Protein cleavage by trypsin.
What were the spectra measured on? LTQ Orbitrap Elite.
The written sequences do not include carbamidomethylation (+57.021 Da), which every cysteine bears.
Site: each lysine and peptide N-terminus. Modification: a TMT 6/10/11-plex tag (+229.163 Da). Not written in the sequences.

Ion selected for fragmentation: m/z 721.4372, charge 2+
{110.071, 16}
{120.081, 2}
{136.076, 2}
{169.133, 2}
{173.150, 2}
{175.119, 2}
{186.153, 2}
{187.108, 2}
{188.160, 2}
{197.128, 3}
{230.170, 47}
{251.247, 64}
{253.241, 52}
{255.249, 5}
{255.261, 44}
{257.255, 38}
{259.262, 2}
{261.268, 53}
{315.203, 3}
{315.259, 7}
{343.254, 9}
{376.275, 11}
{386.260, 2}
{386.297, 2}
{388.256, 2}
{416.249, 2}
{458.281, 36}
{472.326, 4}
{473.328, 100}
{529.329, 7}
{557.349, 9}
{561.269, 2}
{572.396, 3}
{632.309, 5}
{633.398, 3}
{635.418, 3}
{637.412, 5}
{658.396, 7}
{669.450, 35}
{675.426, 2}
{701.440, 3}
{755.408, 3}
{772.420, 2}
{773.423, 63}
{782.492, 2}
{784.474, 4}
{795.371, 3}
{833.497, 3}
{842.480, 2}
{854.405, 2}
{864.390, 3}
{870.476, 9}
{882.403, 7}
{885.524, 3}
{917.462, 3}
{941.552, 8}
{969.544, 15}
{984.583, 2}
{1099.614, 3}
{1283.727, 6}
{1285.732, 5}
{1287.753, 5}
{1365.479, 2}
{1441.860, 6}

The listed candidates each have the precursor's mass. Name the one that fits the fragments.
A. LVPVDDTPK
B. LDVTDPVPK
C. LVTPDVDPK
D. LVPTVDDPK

B, i.e. LDVTDPVPK. Ion types: b and y; matched: 5 for A, 15 for B, 5 for C and 5 for D.

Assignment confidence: secure
Peak assignments: int PV-28 at 169.133 | int PV at 197.128 | whole tag at 230.170 | a1 at 315.259 | b1 at 343.254 | y1 at 376.275 | b2 at 458.281 | y2 at 473.328 | b3 at 557.349 | y3 at 572.396 | b4 at 658.396 | y4 at 669.450 | b5-18 at 755.408 | b5 at 773.423 | y5 at 784.474 | a6 at 842.480 | b6 at 870.476 | y6 at 885.524 | a7 at 941.552 | b7 at 969.544 | y7 at 984.583 | y8 at 1099.614 | p at 1441.860